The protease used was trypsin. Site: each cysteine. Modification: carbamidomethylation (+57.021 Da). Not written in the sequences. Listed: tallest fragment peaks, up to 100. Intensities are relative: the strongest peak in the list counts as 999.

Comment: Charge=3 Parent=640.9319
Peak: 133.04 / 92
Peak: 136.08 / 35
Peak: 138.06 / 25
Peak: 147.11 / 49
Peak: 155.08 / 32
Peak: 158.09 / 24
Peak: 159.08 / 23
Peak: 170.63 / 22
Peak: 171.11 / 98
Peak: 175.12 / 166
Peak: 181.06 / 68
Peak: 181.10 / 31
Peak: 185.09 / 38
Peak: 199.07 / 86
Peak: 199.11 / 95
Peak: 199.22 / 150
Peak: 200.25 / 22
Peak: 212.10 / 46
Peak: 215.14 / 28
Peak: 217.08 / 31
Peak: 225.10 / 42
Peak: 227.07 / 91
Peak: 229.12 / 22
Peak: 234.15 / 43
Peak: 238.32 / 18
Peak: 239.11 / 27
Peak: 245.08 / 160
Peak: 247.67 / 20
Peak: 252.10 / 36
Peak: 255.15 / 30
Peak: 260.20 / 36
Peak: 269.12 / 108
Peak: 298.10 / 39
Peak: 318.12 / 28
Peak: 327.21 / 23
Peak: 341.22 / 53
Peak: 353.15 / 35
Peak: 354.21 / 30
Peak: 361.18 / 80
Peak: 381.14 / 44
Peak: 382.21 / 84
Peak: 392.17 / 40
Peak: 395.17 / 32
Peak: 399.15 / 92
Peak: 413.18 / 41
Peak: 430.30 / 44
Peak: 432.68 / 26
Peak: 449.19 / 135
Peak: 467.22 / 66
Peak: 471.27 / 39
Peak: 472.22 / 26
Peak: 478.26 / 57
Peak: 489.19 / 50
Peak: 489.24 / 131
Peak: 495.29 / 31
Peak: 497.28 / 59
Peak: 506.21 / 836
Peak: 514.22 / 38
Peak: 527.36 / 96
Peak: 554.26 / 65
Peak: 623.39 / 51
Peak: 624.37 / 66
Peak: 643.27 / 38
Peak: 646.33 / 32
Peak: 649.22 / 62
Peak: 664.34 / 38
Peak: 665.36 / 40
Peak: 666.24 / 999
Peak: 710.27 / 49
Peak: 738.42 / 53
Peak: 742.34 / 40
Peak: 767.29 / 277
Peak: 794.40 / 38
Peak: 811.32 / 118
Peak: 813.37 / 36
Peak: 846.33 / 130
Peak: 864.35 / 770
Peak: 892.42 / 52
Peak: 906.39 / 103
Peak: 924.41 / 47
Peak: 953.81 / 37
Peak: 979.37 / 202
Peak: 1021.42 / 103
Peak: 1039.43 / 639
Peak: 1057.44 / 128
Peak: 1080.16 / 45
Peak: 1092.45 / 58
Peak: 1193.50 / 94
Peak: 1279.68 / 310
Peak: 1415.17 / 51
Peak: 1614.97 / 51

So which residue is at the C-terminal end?
That is arginine (R).

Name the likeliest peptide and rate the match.
EDATSSHTIDPTCGGGCR (0.99)

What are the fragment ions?
- y(6), 666.24
- y(5), 506.21
- y(8), 864.35
- b(10)-H2O, 1039.43
- y(7), 767.29
- y(9), 979.37
- y(1), 175.12
- b(2), 245.08
- y(4), 449.19
- y(8)-H2O, 846.33
- b(10), 1057.44
- b(8)-H2O, 811.32
- PT-CO internal, 171.11
- PT internal, 199.11
- y(11), 1193.50
- immonium C(cam), 133.04
- b(4)-H2O, 399.15
- b(2)-H2O, 227.07
- HTID internal, 467.22
- y(6)-NH3, 649.22
- y(10), 1092.45
- y(5)-NH3, 489.19
- b(7)-H2O, 710.27
- b(9)-H2O, 924.41
- y(4)++, 225.10
- TSSH internal, 413.18
- y(3), 392.17
- b(3)-H2O, 298.10
- PT-H2O internal, 181.10
- a(2), 217.08
- TI internal, 215.14
- y(2)-NH3, 318.12
- HT internal, 239.11
- y(8)++, 432.68
- y(1)-NH3, 158.09
- ID internal, 229.12

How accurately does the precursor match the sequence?
With a calculated m/z of 640.9319, the error comes to 0.0 ppm.

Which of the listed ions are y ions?
y1, y3, y4, y5, y6, y7, y8, y9, y10 and y11.

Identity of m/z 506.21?
Identity of m/z 506.21: y(5) - the last 5 residues (GGGCR), charge 1+.